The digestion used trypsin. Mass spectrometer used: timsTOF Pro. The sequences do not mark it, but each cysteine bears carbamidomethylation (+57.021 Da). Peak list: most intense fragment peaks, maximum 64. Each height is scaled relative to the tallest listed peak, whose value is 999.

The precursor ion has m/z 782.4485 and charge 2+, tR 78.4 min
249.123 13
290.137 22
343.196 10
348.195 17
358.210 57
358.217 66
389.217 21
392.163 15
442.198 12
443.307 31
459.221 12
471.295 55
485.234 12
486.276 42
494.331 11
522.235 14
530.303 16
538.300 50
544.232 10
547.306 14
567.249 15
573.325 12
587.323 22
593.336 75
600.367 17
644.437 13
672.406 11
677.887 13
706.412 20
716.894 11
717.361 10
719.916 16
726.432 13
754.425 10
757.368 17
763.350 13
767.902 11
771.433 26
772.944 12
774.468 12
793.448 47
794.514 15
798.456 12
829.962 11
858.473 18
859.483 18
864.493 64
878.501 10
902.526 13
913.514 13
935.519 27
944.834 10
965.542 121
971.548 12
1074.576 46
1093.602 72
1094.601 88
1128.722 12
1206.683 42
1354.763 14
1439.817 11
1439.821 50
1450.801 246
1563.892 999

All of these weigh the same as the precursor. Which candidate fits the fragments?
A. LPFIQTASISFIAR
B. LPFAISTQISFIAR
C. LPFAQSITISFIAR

Candidate A.

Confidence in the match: secure, 99%
Ions assigned:
- internal IQT, 343.20
- b3, 358.21
- internal FIQ, 389.22
- b4, 471.30
- y10-H2O++, 538.30
- y10++, 547.31
- y5, 593.34
- y6, 706.41
- y13-H2O++, 716.89
- b7-NH3, 754.43
- b7, 771.43
- y7, 793.45
- b8, 858.47
- b8 iso1, 859.48
- y8, 864.49
- y9, 965.54
- b9, 971.55
- y10, 1093.60
- y10 iso1, 1094.60
- y11, 1206.68
- y13, 1450.80
- parent, 1563.89